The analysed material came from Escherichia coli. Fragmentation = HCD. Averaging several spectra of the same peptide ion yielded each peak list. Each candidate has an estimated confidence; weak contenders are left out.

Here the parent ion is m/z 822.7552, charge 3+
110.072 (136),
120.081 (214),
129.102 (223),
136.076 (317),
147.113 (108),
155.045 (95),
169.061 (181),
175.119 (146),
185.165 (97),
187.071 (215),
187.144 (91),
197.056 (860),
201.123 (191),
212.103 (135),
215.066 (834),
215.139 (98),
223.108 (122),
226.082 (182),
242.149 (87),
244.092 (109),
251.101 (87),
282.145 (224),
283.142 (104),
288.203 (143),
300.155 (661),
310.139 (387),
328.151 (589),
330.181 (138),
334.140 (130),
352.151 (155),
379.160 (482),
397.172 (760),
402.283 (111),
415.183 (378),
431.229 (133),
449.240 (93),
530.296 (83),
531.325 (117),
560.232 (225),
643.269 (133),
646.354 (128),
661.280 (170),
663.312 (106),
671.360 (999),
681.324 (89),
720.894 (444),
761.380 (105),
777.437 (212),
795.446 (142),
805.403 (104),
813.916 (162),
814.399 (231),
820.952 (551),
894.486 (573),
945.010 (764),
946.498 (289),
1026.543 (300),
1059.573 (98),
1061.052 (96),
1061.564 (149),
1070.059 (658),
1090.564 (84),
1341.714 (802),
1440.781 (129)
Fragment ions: 147.113 y1 +K, 402.283 y3 +VR, 531.325 y4 +E, 646.354 y5 +D, 761.380 y6 +D, 946.498 y8 +GK, 1059.573 y9 +L, 530.296 y9 2+, 1341.714 y12 +PNA, 671.360 y12 2+, 1440.781 y13 +V, 720.894 y13 2+, 777.437 y14 2+ +I, 820.952 y15 2+ +S, 894.486 y16 2+ +F, 945.010 y17 2+ +T, 1026.543 y18 2+ +Y, 1070.059 y19 2+ +S, 215.066 b2 +(ac)-DG, 328.151 b3 +I, 415.183 b4 +S, 129.102 y1-H2O, 1061.052 y19-H2O 2+, 197.056 b2-H2O, 310.139 b3-H2O, 397.172 b4-H2O, 560.232 b5-H2O, 661.280 b6-H2O, 187.071 a2, 300.155 a3, 201.123 int. IS, 212.103 int. PN, 223.108 int. SY-CO, 242.149 int. ALG, 251.101 int. SY, 283.142 int. PNA, 334.140 int. SYT-H2O, 352.151 int. SYT, 449.240 int. TFSI, 120.081 immonium F, 136.076 immonium Y, 1061.564 y19-H2O 2+ iso1
Putative peptide: (ac)-DGISYTFSIVPNALGKDDEVRK
Posterior probability: 99%
Modifications: acetylation on the N-terminus; Chemical formula: C109H172N28O37; Theoretical neutral mass: 2465.2438 Da; Bond coverage: 16 of 21; Source protein: Formate acetyltransferase 1 (pflB, P09373); Location: 662-683; Protein's organism: Escherichia coli; Residues the ladder does not order: D1-G2, P11-A13, G15-K16, V20-R21